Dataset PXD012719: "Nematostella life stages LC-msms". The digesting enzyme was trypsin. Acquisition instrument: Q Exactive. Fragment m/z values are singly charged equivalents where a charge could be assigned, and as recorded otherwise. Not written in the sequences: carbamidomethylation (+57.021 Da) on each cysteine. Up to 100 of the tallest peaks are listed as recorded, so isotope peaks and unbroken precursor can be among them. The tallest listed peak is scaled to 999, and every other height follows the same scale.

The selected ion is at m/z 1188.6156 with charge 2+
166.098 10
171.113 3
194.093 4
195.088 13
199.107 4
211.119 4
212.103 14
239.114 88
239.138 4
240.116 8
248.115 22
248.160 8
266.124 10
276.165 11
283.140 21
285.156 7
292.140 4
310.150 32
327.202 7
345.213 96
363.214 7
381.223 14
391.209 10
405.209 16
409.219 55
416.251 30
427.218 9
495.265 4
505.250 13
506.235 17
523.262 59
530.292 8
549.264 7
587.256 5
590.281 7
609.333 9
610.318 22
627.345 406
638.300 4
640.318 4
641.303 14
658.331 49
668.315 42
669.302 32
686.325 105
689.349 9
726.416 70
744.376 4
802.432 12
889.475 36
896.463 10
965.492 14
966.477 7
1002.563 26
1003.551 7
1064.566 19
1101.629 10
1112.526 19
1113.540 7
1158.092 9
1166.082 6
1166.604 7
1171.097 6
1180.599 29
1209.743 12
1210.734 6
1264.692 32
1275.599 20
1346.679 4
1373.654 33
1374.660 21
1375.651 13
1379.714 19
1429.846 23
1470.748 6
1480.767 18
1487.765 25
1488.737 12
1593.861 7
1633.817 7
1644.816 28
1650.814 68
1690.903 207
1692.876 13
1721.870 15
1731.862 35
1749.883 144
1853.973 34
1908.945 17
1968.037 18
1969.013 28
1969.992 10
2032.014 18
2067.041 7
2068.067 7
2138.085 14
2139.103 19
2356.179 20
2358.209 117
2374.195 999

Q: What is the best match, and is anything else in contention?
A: HTAVNYPLTDYVLYVPNAPTK
Certainty: secure

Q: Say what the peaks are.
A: 627.345 y6, 1690.903 y15, 1749.883 b15, 686.325 b6, 345.213 y3, 239.114 b2, 726.416 y7, 1650.814 b14, 523.262 b5, 409.219 b4, 658.331 a6, 668.315 b6-H2O, 889.475 y8, 1731.862 b15-H2O, 1853.973 y16, 669.302 b6-NH3, 1264.692 y11, 310.150 b3, 416.251 y4, 1002.563 y9, 1487.765 b13, 610.318 y6-NH3, 283.140 internal PNA, 1275.599 b11, 1112.526 b10, 1379.714 y12, 1480.767 y13, 2032.014 b18, 506.235 b5-NH3, 212.103 internal PN, 381.223 a4, 505.250 b5-H2O, 1101.629 y10, 896.463 b8, 391.209 b4-H2O, 689.349 internal PLTDYV, 609.333 y6-H2O, 427.218 internal PLTD, 530.292 y5, 240.116 b2 isotope, 248.160 y2, 327.202 y3-H2O, 285.156 internal AVN, 1593.861 y14, 590.281 internal PLTDY, 292.140 b3-H2O, 199.107 internal PT, 638.300 b11^2+, 744.376 b13^2+, 495.265 a5, 211.119 a2, 171.113 internal AV

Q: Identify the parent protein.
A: Lipoxygenase domain-containing protein (NEMVEDRAFT_v1g202723, A7RVF3), residues 185 to 205 (other genes whose proteins hold it: 1).

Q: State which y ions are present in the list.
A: y2, y3, y4, y5, y6, y7, y8, y9, y10, y11, y12, y13, y14, y15 and y16.